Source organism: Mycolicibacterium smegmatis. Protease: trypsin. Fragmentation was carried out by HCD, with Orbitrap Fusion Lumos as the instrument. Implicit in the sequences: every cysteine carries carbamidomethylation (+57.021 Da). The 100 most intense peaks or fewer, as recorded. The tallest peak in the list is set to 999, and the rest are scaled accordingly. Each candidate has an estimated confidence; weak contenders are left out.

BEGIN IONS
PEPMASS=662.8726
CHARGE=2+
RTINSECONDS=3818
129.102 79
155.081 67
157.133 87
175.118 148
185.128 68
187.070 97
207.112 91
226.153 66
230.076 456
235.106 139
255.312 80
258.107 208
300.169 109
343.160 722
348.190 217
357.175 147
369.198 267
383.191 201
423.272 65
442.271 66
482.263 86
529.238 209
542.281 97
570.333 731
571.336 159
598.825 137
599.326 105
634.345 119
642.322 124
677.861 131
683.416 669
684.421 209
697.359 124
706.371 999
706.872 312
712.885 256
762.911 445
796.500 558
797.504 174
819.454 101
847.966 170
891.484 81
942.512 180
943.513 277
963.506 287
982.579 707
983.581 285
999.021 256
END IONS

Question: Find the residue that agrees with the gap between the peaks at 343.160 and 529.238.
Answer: A residue mass of 186.079, that of tryptophan (W), matches the observed gap of 186.078.

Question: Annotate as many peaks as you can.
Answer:
| m/z | ion |
|---|---|
| 175.118 | y1 +R |
| 442.271 | y4 +IGP |
| 570.333 | y6 +GA |
| 683.416 | y7 +L |
| 796.500 | y8 +L |
| 982.579 | y9 +W |
| 230.076 | b2 +ND |
| 343.160 | b3 +I |
| 529.238 | b4 +W |
| 642.322 | b5 +L |
| 155.081 | internal-GP |
| 157.133 | internal-AI-CO |
| 185.128 | internal-AI |
| 300.169 | internal-IW |
| 571.336 | y6 isotope |
| 684.421 | y7 isotope |
| 797.504 | y8 isotope |
| 983.581 | y9 isotope |

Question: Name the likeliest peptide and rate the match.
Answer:
1) NDIWLLGAIGPR | 99%

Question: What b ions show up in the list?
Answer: b2, b3, b4 and b5.

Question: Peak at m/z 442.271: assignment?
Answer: The peak at m/z 442.271 comes from y4, that is, the last 4 residues (IGPR), charge 1+.

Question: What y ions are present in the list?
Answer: y1, y4, y6, y7, y8 and y9.